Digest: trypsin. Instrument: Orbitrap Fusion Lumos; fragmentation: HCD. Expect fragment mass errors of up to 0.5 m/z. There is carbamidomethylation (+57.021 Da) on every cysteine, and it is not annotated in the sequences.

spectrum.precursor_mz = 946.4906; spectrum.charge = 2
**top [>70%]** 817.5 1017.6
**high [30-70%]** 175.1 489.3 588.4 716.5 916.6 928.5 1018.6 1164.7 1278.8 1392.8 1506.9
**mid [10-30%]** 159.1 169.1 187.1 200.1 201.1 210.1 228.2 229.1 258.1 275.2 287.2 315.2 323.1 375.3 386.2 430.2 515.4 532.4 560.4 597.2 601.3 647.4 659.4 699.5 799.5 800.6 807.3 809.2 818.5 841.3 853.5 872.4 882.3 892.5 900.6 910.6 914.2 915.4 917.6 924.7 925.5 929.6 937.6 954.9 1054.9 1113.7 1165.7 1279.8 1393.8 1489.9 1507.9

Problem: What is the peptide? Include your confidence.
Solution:
1. VSAQNNNFTVTQVNSLR, probability 0.99

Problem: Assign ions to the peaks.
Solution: 817.5 y7; 1017.6 y9; 1164.7 y10; 916.6 y8; 1278.8 y11; 1506.9 y13; 1392.8 y12; 489.3 y4; 1018.6 y9 isotope; 175.1 y1; 716.5 y6; 588.4 y5; 818.5 y7 isotope; 1279.8 y11 isotope; 1507.9 y13 isotope; 187.1 b2; 1165.7 y10 isotope; 917.6 y8 isotope; 1393.8 y12 isotope; 159.1 a2; 937.6 precursor-H2O^2+; 375.3 y3; 169.1 b2-H2O; 800.6 y7-NH3; 258.1 b3; 699.5 y6-NH3; 386.2 b4; 799.5 y7-H2O; 853.5 y15^2+

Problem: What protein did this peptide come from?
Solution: AMP deaminase, putative (Tb11.02.1340, Q386C9), residues 712 to 728.

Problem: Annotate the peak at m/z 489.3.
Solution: m/z 489.3 represents y4, namely the last 4 residues (NSLR), charge 1+.